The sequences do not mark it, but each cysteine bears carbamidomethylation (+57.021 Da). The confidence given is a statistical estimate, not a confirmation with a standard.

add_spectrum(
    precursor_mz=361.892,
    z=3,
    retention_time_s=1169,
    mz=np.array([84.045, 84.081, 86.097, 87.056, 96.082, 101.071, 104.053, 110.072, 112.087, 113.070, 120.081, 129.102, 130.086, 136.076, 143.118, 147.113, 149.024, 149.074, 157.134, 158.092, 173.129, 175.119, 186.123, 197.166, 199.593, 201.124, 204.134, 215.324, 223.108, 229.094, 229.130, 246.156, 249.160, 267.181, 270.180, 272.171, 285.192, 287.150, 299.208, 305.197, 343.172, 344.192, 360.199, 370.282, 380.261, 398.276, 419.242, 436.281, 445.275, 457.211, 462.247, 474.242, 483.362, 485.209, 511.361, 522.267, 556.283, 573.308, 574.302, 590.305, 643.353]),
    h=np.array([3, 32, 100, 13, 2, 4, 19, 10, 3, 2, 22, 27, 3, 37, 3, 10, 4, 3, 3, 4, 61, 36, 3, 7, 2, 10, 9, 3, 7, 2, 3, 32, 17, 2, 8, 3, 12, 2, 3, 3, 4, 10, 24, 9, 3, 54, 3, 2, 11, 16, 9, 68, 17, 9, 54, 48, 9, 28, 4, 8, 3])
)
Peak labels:
84.08	Imm-K-17
86.10	Imm-L/I
87.06	Imm-N
112.09	Imm-R-17
158.09	y1-17
175.12	y1
186.12	b2
229.09	internal NN
229.13	y2-17
246.16	y2
267.18	b3-18
270.18	internal GVL
285.19	b3
343.17	y3-17
360.20	y3
370.28	a4
398.28	b4
457.21	y4-17
474.24	y4
483.36	a5
511.36	b5
556.28	y5-17
573.31	y5
Assignment: KGVLIVNNAR (prob. 0.99)
Modifications: none; Calculated mass: 1082.6560 Da; Bond coverage: 8 of 9; Observed mass: 1082.654 Da; Stretches of unproven order: K1-G2

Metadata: The sample was digested using trypsin. Instrument | Q Exactive HF.